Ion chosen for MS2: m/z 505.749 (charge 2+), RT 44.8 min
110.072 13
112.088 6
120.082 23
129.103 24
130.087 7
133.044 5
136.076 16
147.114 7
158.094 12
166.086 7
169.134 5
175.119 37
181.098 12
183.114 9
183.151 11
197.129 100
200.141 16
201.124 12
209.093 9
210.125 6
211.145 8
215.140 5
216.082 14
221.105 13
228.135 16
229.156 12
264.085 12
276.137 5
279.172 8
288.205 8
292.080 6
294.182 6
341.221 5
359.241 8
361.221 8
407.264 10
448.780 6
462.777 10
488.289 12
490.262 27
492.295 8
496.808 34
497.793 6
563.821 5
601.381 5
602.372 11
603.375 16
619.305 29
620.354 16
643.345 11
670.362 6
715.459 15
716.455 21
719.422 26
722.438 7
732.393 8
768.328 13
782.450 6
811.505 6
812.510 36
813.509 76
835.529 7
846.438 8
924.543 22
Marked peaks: 175.119: y1 | 492.295: y4 | 620.354: y5 | 719.422: y6 | 292.080: b2 | 158.094: y1-NH3 | 133.044: a1 | 264.085: a2 | 112.088: Imm-R-NH3 | 120.082: Imm-F
Putative peptide: C(+57.02)MVQFIGR (almost certain, 98%)
Elemental formula: C43H71N13O11S2
Theoretical neutral mass: 1009.4837 Da
Matched intensity: 16%
Bonds covered: 4 of 7
From protein: Mitochondrial carrier homolog 2 (mtch2, Q9PUL9)
Protein positions: 145-152
Taxon: Danio rerio
Order not fixed by the main ion series: C1-M2, F5-G7

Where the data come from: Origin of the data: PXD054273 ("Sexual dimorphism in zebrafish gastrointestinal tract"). Organism of origin: Danio rerio. Recorded for this sample: material: gastrointestinal tract. The enzyme used for digestion was trypsin. MS/MS on Q Exactive HF, fragmentation by HCD.